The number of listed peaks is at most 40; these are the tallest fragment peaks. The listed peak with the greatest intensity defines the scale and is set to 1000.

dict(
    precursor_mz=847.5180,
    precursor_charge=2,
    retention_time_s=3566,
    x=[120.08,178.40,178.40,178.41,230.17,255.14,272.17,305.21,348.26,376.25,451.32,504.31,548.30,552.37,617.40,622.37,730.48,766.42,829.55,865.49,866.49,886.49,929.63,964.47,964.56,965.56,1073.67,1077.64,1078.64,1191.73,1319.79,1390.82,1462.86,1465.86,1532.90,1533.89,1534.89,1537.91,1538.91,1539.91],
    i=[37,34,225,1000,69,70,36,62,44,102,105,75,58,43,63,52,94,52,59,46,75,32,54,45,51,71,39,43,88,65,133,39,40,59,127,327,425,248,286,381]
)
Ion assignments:
y2	272.17
y6	622.37
y8	766.42
y9	865.49
y10	964.56
y11	1077.64
b1	376.25
b2	504.31
b3	617.40
b4	730.48
b5	829.55
y2-NH3	255.14
a1	348.26
cleaved tag	305.21
Potential peptides:
  (tmtpro)-AQLLVVGSPGPVPR, 99%
Modifications: a TMTpro tag on the N-terminus
Explained intensity: 17%
Species: Homo sapiens
Precursor neutral mass: 1693.021 Da

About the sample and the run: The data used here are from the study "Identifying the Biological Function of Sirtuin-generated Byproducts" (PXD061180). Sample: Homo sapiens. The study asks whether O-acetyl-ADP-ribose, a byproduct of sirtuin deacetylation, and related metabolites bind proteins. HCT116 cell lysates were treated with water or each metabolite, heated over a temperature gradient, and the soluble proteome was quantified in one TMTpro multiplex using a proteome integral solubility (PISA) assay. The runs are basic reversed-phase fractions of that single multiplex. Sample details: strain: HCT116; material: cell lysate; extract: soluble fraction after 48-58 °C heat gradient; multiplexed treatments: water control, O-acetyl-ADP-ribose, ADP-ribose, nicotinamide, NAD, AMP (1 mM each). Enzyme: trypsin. Acquisition details: instrument Orbitrap Fusion Lumos, fragmentation HCD.